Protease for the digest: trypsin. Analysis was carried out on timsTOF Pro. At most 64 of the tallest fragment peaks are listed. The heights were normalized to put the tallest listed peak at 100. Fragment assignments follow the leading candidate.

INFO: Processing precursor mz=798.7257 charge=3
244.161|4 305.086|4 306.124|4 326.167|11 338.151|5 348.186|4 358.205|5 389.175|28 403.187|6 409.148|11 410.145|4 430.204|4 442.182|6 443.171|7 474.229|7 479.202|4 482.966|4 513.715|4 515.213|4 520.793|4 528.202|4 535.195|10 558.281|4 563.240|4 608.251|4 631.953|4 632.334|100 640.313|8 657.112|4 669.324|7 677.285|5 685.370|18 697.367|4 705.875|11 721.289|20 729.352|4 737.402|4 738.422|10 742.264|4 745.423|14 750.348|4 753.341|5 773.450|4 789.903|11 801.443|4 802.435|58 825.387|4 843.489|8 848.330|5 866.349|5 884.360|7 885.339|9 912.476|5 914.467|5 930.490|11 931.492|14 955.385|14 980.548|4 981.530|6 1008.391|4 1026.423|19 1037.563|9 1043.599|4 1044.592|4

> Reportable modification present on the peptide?
Yes - carbamidomethylation on C3.

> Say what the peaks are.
[(244.161, "y(2)"), (305.086, "C[Carbamidomethyl]GS internal"), (326.167, "PEV internal"), (389.175, "PYQ internal"), (409.148, "b(3)"), (474.229, "PAYAA internal"), (535.195, "b(5)-18"), (632.334, "y(5)"), (721.289, "b(7)"), (745.423, "y(6)"), (802.435, "y(7)"), (866.349, "b(8)-18"), (884.360, "b(8)"), (912.476, "y(17)-18^2"), (930.490, "y(8)"), (955.385, "b(9)"), (1026.423, "b(10)")]

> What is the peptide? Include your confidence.
#1 TFC[Carbamidomethyl]GSPAYAAPEVLQGIPYQPK 99%

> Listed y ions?
y2, y5, y6, y7 and y8.